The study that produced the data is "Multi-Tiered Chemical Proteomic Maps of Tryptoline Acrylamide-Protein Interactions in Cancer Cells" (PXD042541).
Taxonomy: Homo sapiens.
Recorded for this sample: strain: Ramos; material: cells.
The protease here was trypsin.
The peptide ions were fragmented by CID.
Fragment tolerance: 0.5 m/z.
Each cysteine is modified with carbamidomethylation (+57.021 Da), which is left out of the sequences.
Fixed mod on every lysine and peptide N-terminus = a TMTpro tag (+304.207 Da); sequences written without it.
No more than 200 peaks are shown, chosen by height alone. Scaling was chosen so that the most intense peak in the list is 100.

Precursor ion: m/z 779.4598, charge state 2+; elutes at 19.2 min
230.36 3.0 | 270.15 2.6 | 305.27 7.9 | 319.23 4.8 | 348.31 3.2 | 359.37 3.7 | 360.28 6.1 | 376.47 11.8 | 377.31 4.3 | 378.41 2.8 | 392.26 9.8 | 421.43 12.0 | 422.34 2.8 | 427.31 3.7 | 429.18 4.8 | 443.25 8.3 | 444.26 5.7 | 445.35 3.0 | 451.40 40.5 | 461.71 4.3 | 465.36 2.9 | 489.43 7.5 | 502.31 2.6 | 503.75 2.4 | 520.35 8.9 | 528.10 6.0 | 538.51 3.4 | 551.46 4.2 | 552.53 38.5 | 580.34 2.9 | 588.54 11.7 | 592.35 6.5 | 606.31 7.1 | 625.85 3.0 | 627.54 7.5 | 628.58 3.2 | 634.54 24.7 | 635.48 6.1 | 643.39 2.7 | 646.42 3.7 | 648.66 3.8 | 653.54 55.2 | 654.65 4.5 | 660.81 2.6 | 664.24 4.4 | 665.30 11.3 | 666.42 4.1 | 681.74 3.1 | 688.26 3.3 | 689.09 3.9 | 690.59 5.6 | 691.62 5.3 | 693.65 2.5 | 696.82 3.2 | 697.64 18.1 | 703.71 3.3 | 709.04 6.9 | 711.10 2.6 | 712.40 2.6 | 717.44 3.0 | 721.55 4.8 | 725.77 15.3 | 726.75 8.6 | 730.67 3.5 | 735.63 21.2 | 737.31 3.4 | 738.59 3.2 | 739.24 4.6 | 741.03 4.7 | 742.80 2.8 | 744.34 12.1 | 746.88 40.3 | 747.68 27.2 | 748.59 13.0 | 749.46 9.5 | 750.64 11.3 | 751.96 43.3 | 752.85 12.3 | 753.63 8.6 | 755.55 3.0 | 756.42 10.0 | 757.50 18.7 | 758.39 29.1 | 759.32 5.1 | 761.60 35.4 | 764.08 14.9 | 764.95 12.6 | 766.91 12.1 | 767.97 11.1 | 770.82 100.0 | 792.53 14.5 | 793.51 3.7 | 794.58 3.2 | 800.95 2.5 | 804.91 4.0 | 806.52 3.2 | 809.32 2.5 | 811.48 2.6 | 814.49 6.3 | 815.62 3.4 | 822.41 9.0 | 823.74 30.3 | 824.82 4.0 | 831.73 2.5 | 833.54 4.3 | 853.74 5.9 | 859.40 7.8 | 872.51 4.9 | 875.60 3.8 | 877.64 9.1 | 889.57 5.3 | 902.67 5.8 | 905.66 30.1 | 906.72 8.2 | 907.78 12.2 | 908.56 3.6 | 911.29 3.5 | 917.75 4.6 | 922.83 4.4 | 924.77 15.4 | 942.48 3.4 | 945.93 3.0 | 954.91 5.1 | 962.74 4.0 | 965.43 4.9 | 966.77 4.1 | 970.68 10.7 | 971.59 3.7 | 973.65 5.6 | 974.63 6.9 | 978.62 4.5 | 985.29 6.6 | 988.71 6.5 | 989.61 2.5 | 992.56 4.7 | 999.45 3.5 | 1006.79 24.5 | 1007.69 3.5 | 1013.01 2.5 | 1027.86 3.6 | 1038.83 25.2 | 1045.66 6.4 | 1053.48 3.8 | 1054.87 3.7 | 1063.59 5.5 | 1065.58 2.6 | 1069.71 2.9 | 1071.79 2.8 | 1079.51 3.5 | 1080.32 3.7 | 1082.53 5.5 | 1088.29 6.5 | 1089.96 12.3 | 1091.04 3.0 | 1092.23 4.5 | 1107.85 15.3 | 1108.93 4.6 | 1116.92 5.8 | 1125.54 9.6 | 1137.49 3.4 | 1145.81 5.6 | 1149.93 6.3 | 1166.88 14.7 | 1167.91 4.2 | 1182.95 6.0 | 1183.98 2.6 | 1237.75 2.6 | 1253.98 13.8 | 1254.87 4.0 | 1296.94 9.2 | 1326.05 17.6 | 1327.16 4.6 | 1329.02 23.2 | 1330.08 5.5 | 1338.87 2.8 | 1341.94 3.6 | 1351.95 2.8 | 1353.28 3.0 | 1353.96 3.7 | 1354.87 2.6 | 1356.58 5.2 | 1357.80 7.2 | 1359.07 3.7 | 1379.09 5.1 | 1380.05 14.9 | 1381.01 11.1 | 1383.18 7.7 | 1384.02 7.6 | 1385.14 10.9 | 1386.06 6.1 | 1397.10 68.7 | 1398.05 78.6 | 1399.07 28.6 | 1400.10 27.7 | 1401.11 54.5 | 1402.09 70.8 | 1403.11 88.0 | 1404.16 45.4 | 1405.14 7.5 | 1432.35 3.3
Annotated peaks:
mz,ion
451.40,y1
552.53,y2
634.54,b3
635.48,b3 isotope
653.54,y3
654.65,y3 isotope
735.63,b4
770.82,prec-H2O++
792.53,b5
793.51,b5 isotope
823.74,y5
824.82,y5 isotope
877.64,a6
905.66,b6
924.77,y6
988.71,b7-H2O
1006.79,b7
1007.69,b7 isotope
1038.83,y7
1107.85,b8
1108.93,b8 isotope
1166.88,y8
1167.91,y8 isotope
What it could be:
1) SQNTGLTTK (prob. 99%)
PTMs: only the fixed ones | Elemental formula: C54[13C]14H118N14[15N]4O22 | Error: +2.0 ppm | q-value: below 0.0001 | Source protein: Sentrin-specific protease 6 (SENP6, Q9GZR1) | Protein's organism: Homo sapiens